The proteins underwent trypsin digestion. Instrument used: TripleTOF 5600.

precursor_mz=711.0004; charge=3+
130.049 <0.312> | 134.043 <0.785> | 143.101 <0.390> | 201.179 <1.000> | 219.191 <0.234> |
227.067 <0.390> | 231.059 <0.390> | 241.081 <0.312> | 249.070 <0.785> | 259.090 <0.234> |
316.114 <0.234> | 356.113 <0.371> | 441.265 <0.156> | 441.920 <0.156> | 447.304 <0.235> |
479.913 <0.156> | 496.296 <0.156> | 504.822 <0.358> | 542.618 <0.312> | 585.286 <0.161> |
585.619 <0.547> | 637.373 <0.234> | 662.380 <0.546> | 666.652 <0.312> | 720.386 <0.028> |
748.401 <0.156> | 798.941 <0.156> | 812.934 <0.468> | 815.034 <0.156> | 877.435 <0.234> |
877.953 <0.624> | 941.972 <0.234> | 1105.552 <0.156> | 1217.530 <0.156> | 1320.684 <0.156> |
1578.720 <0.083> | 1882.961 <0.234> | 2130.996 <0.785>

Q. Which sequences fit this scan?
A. (itraq8)-K(itraq8)RDAEDDGEEEDD
Conf.: 0.99
Not ruled out: none in contention

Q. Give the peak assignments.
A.
y1	134.04
y2	249.07
b2++	447.30
b3++	504.82
b6++	662.38
b8++	748.40
b9++	812.93
b10++	877.44
b11	1882.96
b11++	941.97
y2-H2O	231.06
parent	2131.00
internal DAE	316.11

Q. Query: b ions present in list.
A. b2, b3, b6, b8, b9, b10 and b11.

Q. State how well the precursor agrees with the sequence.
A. Since the calculated m/z is 711.0010, the error works out to -0.8 ppm.

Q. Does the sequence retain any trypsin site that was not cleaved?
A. It contains 2, located after K1 and R2.

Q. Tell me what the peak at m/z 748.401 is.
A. Ion: b8++. m/z: 748.401. Corresponds to the first 8 residues (KRDAEDDG), charge 2+.